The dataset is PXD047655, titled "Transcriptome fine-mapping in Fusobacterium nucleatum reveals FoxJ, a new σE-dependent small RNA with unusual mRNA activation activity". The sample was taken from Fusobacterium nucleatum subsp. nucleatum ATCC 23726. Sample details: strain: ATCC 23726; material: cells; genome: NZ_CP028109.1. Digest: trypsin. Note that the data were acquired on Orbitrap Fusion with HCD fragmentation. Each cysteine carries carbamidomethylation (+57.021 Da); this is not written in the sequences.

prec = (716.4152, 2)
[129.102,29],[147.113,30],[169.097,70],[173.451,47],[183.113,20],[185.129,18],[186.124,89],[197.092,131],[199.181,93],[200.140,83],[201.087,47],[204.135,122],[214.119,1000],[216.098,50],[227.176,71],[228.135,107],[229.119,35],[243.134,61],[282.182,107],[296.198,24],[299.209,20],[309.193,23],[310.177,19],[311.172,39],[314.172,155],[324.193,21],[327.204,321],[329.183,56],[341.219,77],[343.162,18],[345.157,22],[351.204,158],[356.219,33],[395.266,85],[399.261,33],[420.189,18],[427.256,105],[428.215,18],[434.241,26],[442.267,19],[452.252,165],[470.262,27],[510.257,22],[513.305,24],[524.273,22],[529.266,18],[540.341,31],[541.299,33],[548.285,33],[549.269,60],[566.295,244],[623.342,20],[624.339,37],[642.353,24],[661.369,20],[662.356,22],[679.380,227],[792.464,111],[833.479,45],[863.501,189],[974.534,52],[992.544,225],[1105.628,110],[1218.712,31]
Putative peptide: VNLLEAIINTFGK 99%
Elemental formula: C66H110N16O19
Calculated mass: 1430.8133 Da
Mass error: +1.8 ppm
Matched intensity: 86%
Bonds covered: 11 of 12
Protein's organism: Fusobacterium nucleatum
Precursor neutral mass: 1430.816 Da
Fragment assignments:
ion	m/z
y1-H2O	129.10
y1	147.11
internal AI	185.13
a2	186.12
b2-NH3	197.09
internal LL-CO	199.18
internal NL-CO	200.14
internal EA	201.09
y2	204.14
b2	214.12
internal NT	216.10
internal LL	227.18
internal NL	228.14
internal LE	243.13
a3	299.21
b3-H2O	309.19
b3-NH3	310.18
internal INT-H2O	311.17
internal LEA	314.17
b3	327.20
internal INT	329.18
internal NLL	341.22
y3	351.20
internal LLE	356.22
internal NTFG	420.19
internal LLEA	427.26
y4-H2O	434.24
internal IINT	442.27
y4	452.25
internal NLLE	470.26
y5-H2O	548.29
y5-NH3	549.27
y5	566.30
b6-NH3	623.34
y6-H2O	661.37
y6-NH3	662.36
y6	679.38
y7	792.46
y8	863.50
y9-H2O	974.53
y9	992.54
y10	1105.63
y11	1218.71